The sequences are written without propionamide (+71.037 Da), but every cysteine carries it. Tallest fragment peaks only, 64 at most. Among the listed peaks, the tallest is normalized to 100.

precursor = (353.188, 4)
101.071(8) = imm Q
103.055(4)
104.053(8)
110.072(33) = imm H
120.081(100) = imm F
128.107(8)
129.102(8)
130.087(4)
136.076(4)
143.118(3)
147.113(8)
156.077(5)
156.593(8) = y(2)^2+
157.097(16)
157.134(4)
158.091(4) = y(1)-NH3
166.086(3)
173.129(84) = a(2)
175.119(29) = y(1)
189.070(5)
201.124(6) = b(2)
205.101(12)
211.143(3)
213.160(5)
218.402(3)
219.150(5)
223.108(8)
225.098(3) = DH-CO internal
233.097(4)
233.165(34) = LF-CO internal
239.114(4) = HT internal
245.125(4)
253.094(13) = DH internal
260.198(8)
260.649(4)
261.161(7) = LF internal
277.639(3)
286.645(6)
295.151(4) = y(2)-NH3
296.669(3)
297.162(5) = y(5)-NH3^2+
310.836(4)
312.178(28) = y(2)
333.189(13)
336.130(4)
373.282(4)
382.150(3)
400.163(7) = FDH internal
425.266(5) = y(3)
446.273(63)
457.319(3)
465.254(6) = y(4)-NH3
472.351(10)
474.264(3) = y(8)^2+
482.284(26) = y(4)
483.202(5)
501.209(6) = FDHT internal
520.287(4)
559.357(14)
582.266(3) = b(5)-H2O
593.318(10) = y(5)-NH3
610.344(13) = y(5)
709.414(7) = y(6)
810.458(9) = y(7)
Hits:
1) SLFDHTVQGIHR [firm, 99%]
Share of listed intensity explained: 63%
Bond coverage: 9 of 11
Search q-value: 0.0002
Residues the ladder does not order: S1-L2, F3-D4

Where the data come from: Proteins were digested with trypsin. Note that the instrument was Q Exactive.